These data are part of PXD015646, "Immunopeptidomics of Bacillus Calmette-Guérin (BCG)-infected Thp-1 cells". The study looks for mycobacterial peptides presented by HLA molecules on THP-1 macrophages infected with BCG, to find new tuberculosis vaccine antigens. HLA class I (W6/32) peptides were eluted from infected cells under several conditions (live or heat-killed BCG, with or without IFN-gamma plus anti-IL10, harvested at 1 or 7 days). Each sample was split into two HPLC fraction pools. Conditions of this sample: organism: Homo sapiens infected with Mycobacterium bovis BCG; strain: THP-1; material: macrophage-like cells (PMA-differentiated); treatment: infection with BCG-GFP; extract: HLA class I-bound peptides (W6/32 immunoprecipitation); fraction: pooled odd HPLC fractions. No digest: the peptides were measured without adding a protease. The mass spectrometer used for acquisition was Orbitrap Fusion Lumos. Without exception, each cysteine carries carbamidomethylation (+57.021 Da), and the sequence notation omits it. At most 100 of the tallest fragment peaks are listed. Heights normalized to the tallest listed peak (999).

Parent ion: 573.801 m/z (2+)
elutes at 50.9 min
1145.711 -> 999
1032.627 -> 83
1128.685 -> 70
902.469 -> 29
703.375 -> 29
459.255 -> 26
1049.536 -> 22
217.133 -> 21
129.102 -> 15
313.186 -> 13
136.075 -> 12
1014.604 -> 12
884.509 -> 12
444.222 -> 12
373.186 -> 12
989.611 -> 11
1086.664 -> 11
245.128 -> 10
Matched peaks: y(4) = 459.26 | y(6) = 703.38 | y(9) = 902.47 | y(10) = 1049.54 | b(2) = 245.13 | b(4) = 373.19 | b(5) = 444.22 | a(2) = 217.13
Proposed peptide: PFGAAPFPSKQ, 90%
Intensity explained: 11% | Precursor neutral mass: 1145.587 Da | Order not shown by the fragments: G3-A4, P6-F7, P8-Q11